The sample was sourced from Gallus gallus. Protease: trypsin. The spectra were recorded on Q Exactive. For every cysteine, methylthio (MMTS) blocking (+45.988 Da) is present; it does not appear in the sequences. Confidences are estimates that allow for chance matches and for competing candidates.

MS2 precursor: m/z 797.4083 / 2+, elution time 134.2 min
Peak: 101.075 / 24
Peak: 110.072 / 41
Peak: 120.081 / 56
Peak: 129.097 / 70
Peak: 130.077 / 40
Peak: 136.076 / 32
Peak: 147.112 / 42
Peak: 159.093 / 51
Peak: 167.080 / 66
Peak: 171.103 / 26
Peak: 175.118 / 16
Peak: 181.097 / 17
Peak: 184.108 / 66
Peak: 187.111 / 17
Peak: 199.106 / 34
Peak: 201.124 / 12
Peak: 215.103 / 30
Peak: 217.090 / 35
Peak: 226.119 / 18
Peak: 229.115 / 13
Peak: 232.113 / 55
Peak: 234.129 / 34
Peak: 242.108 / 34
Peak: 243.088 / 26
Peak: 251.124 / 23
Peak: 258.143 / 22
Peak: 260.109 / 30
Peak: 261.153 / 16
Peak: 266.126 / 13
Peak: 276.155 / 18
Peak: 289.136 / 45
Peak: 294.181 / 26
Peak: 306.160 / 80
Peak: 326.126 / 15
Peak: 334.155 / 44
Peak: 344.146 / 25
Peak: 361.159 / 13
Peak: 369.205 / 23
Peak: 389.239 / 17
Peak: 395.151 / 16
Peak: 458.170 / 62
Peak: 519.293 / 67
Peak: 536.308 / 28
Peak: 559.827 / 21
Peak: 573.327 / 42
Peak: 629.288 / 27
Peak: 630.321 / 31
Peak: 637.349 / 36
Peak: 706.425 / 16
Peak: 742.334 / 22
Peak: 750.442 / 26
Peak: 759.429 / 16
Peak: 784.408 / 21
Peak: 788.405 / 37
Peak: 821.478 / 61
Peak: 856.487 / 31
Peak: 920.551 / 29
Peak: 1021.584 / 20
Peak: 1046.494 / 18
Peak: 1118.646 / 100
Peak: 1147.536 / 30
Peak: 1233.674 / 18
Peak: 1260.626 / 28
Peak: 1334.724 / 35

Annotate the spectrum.
1118.646 y10, 458.170 b4-H2O, 821.478 y7, 120.081 imm(F), 232.113 a2, 147.112 y1, 788.405 precursor-H2O++, 637.349 y5, 1334.724 y12, 260.109 b2, 920.551 y8, 536.308 y4, 750.442 y6, 258.143 y2-H2O, 559.827 y10++, 1021.584 y9, 1233.674 y11, 276.155 y2, 389.239 y3, 361.159 b3

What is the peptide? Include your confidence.
QMTDPTVALTFLEK (0.90)
Likely also present: WFLTCLHQPQFK, 2+, precursor 797.38. Ions: 294.181 y2, 334.155 b2, 519.293 y4, 784.408 y6, 1046.494 y8, 1147.536 y9, 1260.626 y10